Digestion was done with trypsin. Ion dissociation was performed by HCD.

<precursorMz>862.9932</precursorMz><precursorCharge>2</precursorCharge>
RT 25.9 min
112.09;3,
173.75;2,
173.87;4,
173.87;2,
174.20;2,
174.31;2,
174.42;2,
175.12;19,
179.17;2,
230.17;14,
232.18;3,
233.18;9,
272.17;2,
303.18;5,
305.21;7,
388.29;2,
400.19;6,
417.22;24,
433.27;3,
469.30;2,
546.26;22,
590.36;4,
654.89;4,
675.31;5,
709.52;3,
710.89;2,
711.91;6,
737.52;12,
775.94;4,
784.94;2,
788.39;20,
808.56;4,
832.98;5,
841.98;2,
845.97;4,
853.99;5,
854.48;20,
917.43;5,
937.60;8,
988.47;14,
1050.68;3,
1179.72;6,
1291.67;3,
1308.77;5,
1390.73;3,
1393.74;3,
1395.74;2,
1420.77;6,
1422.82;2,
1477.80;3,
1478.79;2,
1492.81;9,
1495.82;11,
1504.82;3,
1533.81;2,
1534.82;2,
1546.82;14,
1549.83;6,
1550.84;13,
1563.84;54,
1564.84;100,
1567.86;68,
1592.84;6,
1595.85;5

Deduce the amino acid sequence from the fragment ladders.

Given a precursor m/z of 862.9932 and a charge of 2+, the neutral mass equals 1723.972 Da.

With water plus a proton (19.018) as the starting point, the y ladder from the C-terminus reads:
y1 175.12: +156.10 = R
y2 303.18: +128.06 = Q
y3 417.22: +114.04 = N
y4 546.26: +129.04 = E
y5 675.31: +129.05 = E
y6 788.39: +113.08 = L/I
y7 917.43: +129.04 = E
y8 988.47: +71.04 = A
Remaining mass between the last y ion and MH+: 736.51 = K(+304.21) with the terminal +304.21

b ladder from the N-terminus, baseline proton = 1.007:
b1 737.52: +736.51 = K(+304.21) with the terminal +304.21
b2 808.56: +71.04 = A
b3 937.60: +129.04 = E
b4 1050.68: +113.08 = L/I
b5 1179.72: +129.04 = E
b6 1308.77: +129.05 = E
b7 1422.82: +114.05 = N
Remainder from the last b ion to MH+ minus water: 284.15 = a gap consistent with Q + R

For the matched peptide, [+304.2071]-K[+304.2071]AELEENQR, the calculated mass is 1723.971 Da. The ladders do not distinguish L from I.

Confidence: 99%
Annotated peaks: 112.09 (immonium R-NH3) | 175.12 (y1) | 303.18 (y2) | 305.21 (cleaved tag) | 400.19 (y3-NH3) | 417.22 (y3) | 546.26 (y4) | 590.36 (b5++) | 654.89 (b6++) | 675.31 (y5) | 709.52 (a1) | 711.91 (b7++) | 737.52 (b1) | 775.94 (b8++) | 788.39 (y6) | 808.56 (b2) | 853.99 (precursor-H2O++) | 854.48 (precursor-NH3++) | 917.43 (y7) | 937.60 (b3) | 988.47 (y8) | 1050.68 (b4) | 1179.72 (b5) | 1308.77 (b6) | 1422.82 (b7)